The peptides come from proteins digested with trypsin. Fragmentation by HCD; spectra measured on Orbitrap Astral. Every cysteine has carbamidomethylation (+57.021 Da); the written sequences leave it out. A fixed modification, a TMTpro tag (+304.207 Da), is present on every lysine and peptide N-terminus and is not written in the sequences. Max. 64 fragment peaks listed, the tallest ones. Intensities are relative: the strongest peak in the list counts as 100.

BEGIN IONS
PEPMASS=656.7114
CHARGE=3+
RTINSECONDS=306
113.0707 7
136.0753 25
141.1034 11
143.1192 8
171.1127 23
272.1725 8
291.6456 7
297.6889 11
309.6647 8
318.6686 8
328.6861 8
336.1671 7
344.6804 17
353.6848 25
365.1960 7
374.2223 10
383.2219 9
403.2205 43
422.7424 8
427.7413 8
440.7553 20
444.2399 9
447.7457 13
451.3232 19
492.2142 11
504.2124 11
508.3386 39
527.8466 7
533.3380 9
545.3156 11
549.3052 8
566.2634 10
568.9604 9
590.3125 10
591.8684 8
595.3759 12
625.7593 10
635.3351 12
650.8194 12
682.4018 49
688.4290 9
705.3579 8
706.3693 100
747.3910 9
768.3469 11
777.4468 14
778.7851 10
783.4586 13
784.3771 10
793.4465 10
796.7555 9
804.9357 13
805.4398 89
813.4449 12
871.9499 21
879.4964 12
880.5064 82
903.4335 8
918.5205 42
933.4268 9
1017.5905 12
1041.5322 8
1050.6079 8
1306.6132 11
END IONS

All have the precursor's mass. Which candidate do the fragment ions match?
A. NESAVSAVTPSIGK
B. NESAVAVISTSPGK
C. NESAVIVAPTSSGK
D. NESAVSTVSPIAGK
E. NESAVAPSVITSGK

C. Counting the matched b and y ions gives 5 for A, 7 for B, 13 for C, 5 for D and 6 for E.

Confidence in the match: 99%
Marked peaks: b4 706.3693; b5 805.4398; y6 880.5064; y4 682.4018; b6 918.5205; y2 508.3386; int. AV 171.1127; y6²⁺ 440.7553; y1 451.3232; a5 777.4468; y5 783.4586; b3 635.3351; y3 595.3759; b7 1017.5905; y5-H2O²⁺ 383.2219; y8 1050.6079; int. AV-CO 143.1192